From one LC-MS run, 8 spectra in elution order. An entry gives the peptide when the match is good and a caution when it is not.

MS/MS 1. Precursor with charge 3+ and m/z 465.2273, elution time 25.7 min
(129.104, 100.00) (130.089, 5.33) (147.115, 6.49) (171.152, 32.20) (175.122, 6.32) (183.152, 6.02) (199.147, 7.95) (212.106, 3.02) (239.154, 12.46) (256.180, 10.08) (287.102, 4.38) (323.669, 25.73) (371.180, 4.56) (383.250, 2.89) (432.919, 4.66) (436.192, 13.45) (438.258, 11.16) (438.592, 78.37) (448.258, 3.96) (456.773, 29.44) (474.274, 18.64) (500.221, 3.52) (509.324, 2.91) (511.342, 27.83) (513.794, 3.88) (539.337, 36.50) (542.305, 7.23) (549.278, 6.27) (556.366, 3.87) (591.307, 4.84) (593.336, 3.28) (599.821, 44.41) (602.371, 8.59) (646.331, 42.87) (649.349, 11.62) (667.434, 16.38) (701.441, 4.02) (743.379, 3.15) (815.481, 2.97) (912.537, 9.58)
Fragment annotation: none made
Candidate peptides: unidentified

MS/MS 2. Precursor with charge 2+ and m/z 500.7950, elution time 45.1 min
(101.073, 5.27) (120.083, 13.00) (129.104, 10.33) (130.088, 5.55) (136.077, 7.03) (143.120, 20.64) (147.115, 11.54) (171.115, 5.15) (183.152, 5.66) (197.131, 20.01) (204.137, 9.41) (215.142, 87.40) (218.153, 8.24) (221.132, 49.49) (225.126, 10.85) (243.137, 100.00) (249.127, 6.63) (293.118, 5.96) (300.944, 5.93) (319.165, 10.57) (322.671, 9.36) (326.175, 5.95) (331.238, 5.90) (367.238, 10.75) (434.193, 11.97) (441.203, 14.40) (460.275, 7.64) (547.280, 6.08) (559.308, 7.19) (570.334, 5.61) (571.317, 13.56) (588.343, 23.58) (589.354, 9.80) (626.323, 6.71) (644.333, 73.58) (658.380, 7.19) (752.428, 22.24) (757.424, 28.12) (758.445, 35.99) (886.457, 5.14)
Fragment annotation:
101.07 → Q immonium
129.10 → y_1-H2O
130.09 → y_1-NH3
143.12 → LG-CO internal
147.12 → y_1
171.12 → LG internal
215.14 → a_2
218.15 → y_2
225.13 → b_2-H2O
243.14 → b_2
331.24 → y_3
570.33 → y_5-H2O
571.32 → y_5-NH3
588.34 → y_5
758.45 → y_7
Candidate peptides: {"ELGIQELAK": "fairly confident"}
PTMs: none | Residues the ladder does not order: E1-L2, G3-I4, Q5-E6
Further peaks fit a co-eluting peptide: IEIPLDDGK (2+), giving y_2 204.14, y_3 319.17, y_4 434.19, y_5 547.28, y_6 644.33, y_7 757.42, y_8 886.46

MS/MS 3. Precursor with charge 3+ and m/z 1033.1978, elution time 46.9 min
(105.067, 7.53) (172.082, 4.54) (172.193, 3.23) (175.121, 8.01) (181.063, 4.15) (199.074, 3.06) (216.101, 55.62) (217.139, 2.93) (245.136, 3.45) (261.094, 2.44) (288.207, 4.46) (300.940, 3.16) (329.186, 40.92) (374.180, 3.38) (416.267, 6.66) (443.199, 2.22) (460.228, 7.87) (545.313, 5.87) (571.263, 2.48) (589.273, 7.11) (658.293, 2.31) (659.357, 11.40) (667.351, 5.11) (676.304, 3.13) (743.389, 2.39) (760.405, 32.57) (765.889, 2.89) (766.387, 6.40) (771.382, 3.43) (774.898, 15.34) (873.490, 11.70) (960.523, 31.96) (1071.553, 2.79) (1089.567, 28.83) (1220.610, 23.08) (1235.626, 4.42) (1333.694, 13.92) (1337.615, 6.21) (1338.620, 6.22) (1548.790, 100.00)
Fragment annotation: none made
Candidate peptides: unknown

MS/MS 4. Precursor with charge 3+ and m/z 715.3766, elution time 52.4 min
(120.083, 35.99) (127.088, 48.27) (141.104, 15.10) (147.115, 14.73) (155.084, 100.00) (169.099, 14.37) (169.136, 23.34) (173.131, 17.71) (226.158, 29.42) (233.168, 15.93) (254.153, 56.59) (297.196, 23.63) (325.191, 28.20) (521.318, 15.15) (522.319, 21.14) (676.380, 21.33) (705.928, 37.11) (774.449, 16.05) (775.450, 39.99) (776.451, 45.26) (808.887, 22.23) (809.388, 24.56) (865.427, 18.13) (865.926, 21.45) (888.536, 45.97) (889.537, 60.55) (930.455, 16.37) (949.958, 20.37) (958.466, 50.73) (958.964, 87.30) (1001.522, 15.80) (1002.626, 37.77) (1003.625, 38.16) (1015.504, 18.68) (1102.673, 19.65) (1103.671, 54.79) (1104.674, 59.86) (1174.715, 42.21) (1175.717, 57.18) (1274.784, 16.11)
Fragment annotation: none made
Candidate peptides: no confident match

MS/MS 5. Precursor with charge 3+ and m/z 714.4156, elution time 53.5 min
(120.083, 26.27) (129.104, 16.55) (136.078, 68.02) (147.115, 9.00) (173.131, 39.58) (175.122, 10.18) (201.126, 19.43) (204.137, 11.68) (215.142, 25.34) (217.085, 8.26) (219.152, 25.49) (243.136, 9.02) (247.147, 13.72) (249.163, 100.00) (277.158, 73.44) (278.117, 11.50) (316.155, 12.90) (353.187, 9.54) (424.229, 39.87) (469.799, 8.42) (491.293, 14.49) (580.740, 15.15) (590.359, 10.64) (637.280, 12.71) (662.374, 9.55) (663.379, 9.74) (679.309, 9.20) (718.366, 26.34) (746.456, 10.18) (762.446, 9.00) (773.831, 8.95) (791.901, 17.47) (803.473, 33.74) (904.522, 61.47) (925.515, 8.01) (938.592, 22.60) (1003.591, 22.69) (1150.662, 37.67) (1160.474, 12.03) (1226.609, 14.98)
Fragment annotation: none made
Candidate peptides: unknown

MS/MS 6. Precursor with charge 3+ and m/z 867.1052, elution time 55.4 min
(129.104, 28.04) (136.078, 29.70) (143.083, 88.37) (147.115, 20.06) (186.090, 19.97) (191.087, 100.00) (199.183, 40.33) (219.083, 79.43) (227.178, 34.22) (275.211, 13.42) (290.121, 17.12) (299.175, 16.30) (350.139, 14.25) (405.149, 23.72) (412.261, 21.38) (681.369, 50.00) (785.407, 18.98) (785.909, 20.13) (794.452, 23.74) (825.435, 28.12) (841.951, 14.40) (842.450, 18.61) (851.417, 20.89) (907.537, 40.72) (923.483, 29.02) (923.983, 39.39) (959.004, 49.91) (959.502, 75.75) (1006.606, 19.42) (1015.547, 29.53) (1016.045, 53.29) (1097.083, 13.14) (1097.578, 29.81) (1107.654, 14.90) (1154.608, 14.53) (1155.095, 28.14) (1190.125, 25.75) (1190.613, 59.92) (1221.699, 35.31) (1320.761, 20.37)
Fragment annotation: none made
Candidate peptides: not identified

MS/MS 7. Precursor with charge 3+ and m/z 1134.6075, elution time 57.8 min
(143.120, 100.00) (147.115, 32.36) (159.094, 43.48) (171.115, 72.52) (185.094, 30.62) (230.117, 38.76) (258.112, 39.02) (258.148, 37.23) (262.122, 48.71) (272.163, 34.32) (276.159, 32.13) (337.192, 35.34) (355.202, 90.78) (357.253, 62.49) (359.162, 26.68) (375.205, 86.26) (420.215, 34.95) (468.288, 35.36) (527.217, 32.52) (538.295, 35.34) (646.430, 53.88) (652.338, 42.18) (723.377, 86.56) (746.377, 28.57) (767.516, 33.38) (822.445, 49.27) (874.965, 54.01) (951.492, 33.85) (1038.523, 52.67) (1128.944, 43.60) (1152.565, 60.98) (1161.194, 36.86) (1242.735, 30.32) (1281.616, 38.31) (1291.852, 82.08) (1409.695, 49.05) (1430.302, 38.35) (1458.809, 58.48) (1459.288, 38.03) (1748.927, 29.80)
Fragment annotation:
147.12 → y_1
230.12 → a_2
258.11 → b_2
357.25 → y_3
359.16 → b_3
527.22 → b_5-NH3
646.43 → y_12(2+)
767.52 → y_7
1128.94 → precursor-NH3(3+)
1291.85 → y_12
Candidate peptides: {"QETQGPYDYGDTILTTAAGQPLVSKPVTLPIK": "tentative"}
Further peaks fit a co-eluting peptide: NFLWGGAIAANQAEGAYLTDGK (2+), giving b_2 262.12, b_3 375.21, y_4 420.22, b_7 746.38, y_11 1152.57

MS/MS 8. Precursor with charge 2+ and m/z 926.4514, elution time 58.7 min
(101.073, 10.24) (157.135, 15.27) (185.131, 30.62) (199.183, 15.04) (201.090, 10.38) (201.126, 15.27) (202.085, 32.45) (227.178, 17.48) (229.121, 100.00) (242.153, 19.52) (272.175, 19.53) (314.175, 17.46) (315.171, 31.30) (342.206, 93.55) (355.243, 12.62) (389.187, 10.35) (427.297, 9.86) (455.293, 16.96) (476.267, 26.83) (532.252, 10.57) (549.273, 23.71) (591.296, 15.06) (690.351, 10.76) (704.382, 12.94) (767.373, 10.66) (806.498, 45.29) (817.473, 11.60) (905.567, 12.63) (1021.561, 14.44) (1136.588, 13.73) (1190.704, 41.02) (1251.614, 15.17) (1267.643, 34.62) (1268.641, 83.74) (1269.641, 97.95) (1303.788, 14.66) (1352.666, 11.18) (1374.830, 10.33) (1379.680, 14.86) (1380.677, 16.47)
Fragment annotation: none made
Candidate peptides: no peptide assigned

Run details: Five meat-spoiling bacteria (Brochothrix thermosphacta and four lactic acid bacteria of the genera Carnobacterium and Leuconostoc) were grown in a meat simulation medium under constant aeration with air, 100% N2, 30% CO2/70% O2 or 30% CO2/70% N2. The study asks how oxygen and carbon dioxide reshape each species' proteome, using label-free quantitative proteomics of exponential-phase cells from triplicate cultures. Sample details: material: bacterial cells; medium: meat simulation medium; time: exponential growth phase. Proteins were cut into peptides with trypsin. Recorded with HCD fragmentation (instrument: Q Exactive HF-X).